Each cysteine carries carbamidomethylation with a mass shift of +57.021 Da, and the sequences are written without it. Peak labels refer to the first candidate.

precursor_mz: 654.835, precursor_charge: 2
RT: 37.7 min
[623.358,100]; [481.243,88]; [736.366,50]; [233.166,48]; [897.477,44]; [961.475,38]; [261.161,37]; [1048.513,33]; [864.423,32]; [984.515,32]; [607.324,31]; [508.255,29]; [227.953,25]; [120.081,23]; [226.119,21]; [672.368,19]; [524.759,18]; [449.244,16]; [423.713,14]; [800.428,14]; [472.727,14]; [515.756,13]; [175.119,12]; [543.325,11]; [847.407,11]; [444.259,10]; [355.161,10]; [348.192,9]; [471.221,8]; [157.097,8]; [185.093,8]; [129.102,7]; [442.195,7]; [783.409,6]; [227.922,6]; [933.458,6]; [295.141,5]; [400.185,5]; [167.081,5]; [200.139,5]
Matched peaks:
| m/z | ion |
|---|---|
| 481.243 | y8++ |
| 736.366 | y6 |
| 233.166 | a2 |
| 897.477 | y8-CH4SO |
| 961.475 | y8 |
| 261.161 | b2 |
| 1048.513 | y9 |
| 864.423 | y7 |
| 984.515 | y9-CH4SO |
| 607.324 | y5 |
| 508.255 | y4 |
| 120.081 | immonium F |
| 226.119 | int(PQ) |
| 672.368 | y6-CH4SO |
| 524.759 | y9++ |
| 449.244 | y8-CH4SO++ |
| 423.713 | y7-H2O++ |
| 800.428 | y7-CH4SO |
| 472.727 | y8-NH3++ |
| 515.756 | y9-H2O++ |
| 175.119 | y1 |
| 543.325 | y5-CH4SO |
| 847.407 | y7-NH3 |
| 444.259 | y4-CH4SO |
| 355.161 | int(PQE) |
| 348.192 | b3 |
| 157.097 | int(SP-CO) |
| 185.093 | int(SP) |
| 442.195 | int(SPQE) |
| 783.409 | b7-H2O |
| 167.081 | int(SP-H2O) |
Candidate peptides:
1. LFSPQEVSM[Oxidation]VR: very strong
Modifications: oxidation on M9 | Share of listed intensity explained: 81% | Cleavages seen: 7 of 10 | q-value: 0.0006 | From protein: Protein cereblon (CRBN, G5BKR9) | Protein positions: 101-111 | Species: Heterocephalus glaber | Neutral mass: 1307.655 Da | Stretches of unproven order: L1-F2, S8-V10

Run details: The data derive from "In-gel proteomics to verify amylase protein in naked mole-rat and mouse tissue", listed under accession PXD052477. Species in the dataset: Mus musculus and Heterocephalus glaber. Conditions of this sample: extract: in-gel tryptic digest. The protease used was trypsin. Acquisition: HCD on Orbitrap Exploris 480.